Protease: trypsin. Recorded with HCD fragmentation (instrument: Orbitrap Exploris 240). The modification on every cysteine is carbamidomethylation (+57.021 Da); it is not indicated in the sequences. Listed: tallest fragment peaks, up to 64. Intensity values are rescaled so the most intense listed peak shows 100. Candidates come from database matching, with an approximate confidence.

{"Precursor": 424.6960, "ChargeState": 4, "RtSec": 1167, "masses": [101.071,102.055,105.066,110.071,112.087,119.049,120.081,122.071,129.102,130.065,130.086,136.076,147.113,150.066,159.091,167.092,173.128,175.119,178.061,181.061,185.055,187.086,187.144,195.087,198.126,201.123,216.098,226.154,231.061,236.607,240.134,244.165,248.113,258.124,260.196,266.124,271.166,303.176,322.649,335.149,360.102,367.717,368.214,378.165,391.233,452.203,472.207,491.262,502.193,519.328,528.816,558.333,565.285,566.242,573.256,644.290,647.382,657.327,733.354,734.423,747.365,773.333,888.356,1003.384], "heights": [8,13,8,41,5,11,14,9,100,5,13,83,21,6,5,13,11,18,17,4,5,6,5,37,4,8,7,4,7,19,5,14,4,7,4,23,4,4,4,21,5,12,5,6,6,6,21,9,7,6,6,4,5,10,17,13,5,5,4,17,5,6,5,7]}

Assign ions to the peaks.
y1 (175.119) | y2 (335.149) | y3 (472.207) | y3++ (236.607) | y4 (573.256) | y5 (644.290) | y5++ (322.649) | y6 (773.333) | y7 (888.356) | y8 (1003.384) | y8++ (502.193) | y9++ (566.242) | b2 (195.087) | b3 (266.124) | b4 (452.203) | b5 (565.285) | y6-H2O++ (378.165) | b3-H2O (248.113) | a2 (167.092) | internal DDE (360.102) | immonium E (102.055) | immonium H (110.071) | immonium R-NH3 (112.087) | immonium W (159.091)

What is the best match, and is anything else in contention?
GHAWLKDDEATHCR
Confidence: 0.99

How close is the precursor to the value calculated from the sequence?
The error is -2.0 ppm relative to the theoretical m/z of 424.6969.

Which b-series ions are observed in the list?
b2, b3, b4 and b5.

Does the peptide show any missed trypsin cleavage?
Cleavage did not occur after K6; the total is 1.

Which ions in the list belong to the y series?
y1, y2, y3, y4, y5, y6, y7, y8 and y9.